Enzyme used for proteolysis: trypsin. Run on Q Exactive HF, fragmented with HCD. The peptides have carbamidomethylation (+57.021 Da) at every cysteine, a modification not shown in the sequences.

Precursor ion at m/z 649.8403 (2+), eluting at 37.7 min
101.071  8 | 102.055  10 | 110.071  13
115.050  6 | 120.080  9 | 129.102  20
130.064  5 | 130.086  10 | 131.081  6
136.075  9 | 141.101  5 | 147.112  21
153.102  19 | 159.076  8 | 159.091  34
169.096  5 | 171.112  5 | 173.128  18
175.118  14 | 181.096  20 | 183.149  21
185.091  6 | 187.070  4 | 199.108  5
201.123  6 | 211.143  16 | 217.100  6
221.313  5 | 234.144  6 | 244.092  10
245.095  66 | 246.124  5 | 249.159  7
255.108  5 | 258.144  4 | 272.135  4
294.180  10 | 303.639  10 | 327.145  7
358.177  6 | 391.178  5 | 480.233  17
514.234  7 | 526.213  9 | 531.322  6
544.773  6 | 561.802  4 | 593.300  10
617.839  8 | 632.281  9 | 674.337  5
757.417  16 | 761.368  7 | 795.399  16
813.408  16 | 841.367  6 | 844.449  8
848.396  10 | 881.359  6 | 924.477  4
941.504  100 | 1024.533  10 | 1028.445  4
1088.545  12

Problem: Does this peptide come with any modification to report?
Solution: Yes, this peptide has oxidation on M3.

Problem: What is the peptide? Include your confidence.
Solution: LPM[Oxidation]PSPERLDK (very strong)

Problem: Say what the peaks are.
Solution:
* 147.112 = y1 +K
* 531.322 = y4 +RLD
* 757.417 = y6 +PE
* 844.449 = y7 +S
* 941.504 = y8 +P
* 1088.545 = y9 +M[Oxidation]
* 544.773 = y9^2
* 593.300 = y10^2 +P
* 211.143 = b2 +LP
* 358.177 = b3 +M[Oxidation]
* 129.102 = y1-H2O
* 130.086 = y1-NH3
* 1024.533 = y9-CH4SO
* 294.180 = b3-CH4SO
* 183.149 = a2
* 617.839 = parent-CH4SO^2
* 102.055 = E immonium

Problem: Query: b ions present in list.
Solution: b2 and b3.

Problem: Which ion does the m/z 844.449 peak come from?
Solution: Peak at m/z 844.449, assigned y7: the last 7 residues (SPERLDK), charge 1+.

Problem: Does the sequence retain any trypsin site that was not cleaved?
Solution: Uncut after R8; total 1.

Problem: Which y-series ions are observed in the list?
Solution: y1, y4, y6, y7, y8, y9 and y10.